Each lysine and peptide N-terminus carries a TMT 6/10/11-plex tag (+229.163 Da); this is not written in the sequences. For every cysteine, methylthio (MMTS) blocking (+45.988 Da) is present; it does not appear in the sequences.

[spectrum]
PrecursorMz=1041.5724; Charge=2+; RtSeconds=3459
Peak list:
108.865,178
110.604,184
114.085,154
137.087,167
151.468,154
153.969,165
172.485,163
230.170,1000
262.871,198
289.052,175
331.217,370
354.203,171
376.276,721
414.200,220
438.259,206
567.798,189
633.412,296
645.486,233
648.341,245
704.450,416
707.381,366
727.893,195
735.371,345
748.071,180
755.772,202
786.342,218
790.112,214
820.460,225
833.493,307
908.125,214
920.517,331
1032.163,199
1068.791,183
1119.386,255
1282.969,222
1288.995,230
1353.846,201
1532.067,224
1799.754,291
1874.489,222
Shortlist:
- TTSESISNLSEAGSIK (0.99)
Modified residues: only the fixed ones
Chemical formula: C82[13C]8H154N20[15N]2O33
Error: +2.1 ppm
Share of listed intensity explained: 42%
Bonds covered: 8 of 15
Taxon: Oryctolagus cuniculus
Order taken from the database: T2-E4, I6-L9, G13-I15
Peak annotations:
376.276  y1
633.412  y4
704.450  y5
833.493  y6
920.517  y7
331.217  b1
648.341  b4
735.371  b5
707.381  a5
230.170  whole tag

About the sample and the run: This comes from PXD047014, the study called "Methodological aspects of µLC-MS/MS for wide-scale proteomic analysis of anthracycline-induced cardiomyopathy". Species sampled: Oryctolagus cuniculus. Sample details: strain: New Zealand White; material: left ventricular myocardium; tmt channels: daunorubicin-treated and saline control, 3 animals each. Cleaved with trypsin. MS2 spectra: HCD, acquired on Q Exactive.